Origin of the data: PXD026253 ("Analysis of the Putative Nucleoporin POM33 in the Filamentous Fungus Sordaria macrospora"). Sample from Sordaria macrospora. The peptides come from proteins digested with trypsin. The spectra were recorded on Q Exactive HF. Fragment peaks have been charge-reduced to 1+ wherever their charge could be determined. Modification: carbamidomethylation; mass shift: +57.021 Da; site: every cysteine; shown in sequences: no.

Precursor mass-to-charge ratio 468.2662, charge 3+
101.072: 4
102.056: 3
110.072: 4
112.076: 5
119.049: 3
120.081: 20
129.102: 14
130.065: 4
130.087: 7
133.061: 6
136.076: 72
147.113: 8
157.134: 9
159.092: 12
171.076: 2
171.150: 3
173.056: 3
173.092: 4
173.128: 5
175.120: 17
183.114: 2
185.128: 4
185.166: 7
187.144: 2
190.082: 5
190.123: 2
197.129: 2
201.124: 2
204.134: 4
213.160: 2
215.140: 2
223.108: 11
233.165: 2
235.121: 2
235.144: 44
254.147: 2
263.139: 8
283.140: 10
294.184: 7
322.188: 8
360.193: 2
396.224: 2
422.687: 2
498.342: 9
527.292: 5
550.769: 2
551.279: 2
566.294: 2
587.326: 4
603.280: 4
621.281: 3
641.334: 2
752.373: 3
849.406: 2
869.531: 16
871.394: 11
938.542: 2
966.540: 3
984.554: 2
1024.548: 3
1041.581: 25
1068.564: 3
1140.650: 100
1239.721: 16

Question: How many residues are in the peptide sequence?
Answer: The peptide is 12 residues long.

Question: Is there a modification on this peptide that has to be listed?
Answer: No, nothing to report.

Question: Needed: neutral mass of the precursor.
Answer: 1401.777 Da, from (m/z − 1.00728) × 3.

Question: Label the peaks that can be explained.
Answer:
- y1, 175.120
- y4, 498.342
- y7, 869.531
- y8, 984.554
- y9, 1041.581
- y10, 1140.650
- y11, 1239.721
- b2, 263.139
- y8-H2O, 966.540
- y9-NH3, 1024.548
- a2, 235.144
- int GD, 173.056
- Imm-Y, 136.076

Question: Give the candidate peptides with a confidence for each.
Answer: YVVGDNTRPILR
Match confidence: secure, 99%

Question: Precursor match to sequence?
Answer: theoretical_mz=468.2649; error=+2.8 ppm.

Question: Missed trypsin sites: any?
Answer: No site was missed.